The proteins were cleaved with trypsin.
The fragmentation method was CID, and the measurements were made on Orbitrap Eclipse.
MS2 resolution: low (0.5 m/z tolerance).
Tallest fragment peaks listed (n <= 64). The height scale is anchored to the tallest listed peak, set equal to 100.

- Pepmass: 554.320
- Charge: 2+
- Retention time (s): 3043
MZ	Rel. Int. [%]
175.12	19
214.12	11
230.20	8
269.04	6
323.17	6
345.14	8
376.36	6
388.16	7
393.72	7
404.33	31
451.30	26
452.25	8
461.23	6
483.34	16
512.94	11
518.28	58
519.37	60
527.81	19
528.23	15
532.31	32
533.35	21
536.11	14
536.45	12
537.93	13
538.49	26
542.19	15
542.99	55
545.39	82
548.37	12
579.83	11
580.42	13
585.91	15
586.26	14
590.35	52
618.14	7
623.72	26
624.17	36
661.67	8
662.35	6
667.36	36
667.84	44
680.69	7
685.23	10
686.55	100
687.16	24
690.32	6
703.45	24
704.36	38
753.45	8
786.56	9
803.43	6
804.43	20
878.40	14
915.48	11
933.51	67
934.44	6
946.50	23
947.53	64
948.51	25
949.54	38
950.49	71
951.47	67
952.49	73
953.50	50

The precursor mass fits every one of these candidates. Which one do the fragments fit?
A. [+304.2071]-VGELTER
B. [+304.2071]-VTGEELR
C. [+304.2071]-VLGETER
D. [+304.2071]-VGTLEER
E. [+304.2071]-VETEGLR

A ([+304.2071]-VGELTER). Matched fragment ions of the b and y series: 9 for A, 4 for B, 6 for C, 6 for D and 6 for E.

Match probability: 98%
Assignments: y(1) = 175.12; y(4) = 518.28; y(6) = 704.36; b(1) = 404.33; b(2) = 461.23; b(3) = 590.35; b(4) = 703.45; b(5) = 804.43; b(6) = 933.51; y(3)-NH3 = 388.16; b(5)-H2O = 786.56; b(6)-H2O = 915.48; a(1) = 376.36; precursor-H2O(2+) = 545.39; b(6) M+1 = 934.44